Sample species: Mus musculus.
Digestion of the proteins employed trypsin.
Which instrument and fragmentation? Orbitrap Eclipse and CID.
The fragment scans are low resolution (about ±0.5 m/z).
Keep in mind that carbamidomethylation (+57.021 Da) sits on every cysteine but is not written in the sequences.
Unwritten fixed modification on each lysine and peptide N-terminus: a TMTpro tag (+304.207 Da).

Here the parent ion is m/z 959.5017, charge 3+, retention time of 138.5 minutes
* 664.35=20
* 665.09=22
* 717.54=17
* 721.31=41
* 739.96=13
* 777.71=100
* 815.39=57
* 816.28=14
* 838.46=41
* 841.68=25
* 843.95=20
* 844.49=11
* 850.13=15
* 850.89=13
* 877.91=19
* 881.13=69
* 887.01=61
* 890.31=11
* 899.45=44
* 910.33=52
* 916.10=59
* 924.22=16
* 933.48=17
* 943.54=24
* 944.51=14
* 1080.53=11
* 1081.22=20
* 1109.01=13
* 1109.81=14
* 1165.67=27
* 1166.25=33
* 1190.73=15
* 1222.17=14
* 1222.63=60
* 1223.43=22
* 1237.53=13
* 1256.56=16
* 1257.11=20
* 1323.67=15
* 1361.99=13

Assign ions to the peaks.
y8 = 943.54, y11 = 1323.67, y14++ = 843.95, y21++ = 1237.53, b4 = 717.54, b6 = 933.48, b8 = 1190.73, b9++ = 664.35, b12++ = 841.68, b13++ = 899.45, b16++ = 1109.01, b16+++ = 739.96, b17++ = 1165.67, b18++ = 1222.63, b18+++ = 815.39, b20+++ = 887.01, b21+++ = 916.10, b11++ or b17+++ = 777.71, y9 or y18++ = 1080.53, y8 13C = 944.51

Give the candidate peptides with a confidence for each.
VTPDTDWAHLLQDHPWLLSQSL [99%]

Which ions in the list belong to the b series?
b4, b6, b8, b9, b12, b13, b16, b17, b18, b20 and b21.

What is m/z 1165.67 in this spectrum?
m/z 1165.67 = b17++; the first 17 residues (VTPDTDWAHLLQDHPWL), charge 2+.

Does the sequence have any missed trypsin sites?
Missed cleavages: none.